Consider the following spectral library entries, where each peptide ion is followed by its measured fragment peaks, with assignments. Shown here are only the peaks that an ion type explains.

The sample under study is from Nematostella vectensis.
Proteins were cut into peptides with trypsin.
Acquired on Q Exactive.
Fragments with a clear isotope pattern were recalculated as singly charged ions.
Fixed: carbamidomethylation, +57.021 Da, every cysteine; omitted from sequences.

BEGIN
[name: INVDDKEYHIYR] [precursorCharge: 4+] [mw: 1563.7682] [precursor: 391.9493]
# Product m/z	height	Ion
110.072	25	immonium H
136.076	18	immonium Y
158.092	3	y1-17
175.119	29	y1
186.124	55	NV-28 internal
200.140	2	a2
211.107	3	b2-17
214.119	7	NV internal
228.134	11	b2
244.129	6	DK internal
301.130	4	YH internal
321.154	2	y2-17
338.182	41	y2
355.162	2	DKE-18 internal
359.156	2	DDK internal
373.171	4	DKE internal
425.204	2	b4-17
440.719	8	y6^2
451.266	46	y3
484.569	2	y11^3
488.198	5	DDKE internal
588.325	54	y4
751.389	63	y5
862.420	19	y6-18
880.429	34	y6
991.500	7	y7-17
1008.528	41	y7
1105.539	8	y8-18
1123.552	69	y8
1220.562	23	y9-18
1238.579	100	y9
1337.644	18	y10
1434.665	10	y11-17
END
Probability: 99%

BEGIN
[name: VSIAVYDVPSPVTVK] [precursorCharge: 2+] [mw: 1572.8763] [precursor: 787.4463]
# Product m/z	height	Ion
129.103	16	y1-18
130.086	10	y1-17
136.076	20	immonium Y
143.118	3	AV-28 internal
147.112	14	y1
157.133	2	IA-28 internal
159.113	2	a2
169.097	3	b2-18
171.113	8	AV internal
173.128	16	SI-28 internal
185.092	2	PS internal
185.129	8	IA internal
187.108	10	b2
197.128	3	VP internal
201.123	16	SI internal
246.181	3	y2
254.150	3	SIA-18 internal
272.161	22	SIA internal
279.098	3	YD internal
282.181	35	b3-18
284.196	4	IAV internal
300.191	17	b3
343.233	17	a4
347.229	9	y3
353.218	23	b4-18
371.229	51	b4
378.167	8	VYD internal
381.211	3	VPSP internal
442.302	7	a5
449.204	3	AVYD internal
452.286	4	b5-18
470.297	11	b5
543.351	23	y5
727.434	91	y7
826.503	34	y8
941.531	41	y9
1104.593	100	y10
1203.666	34	y11
1274.706	17	y12
END
Probability: 99%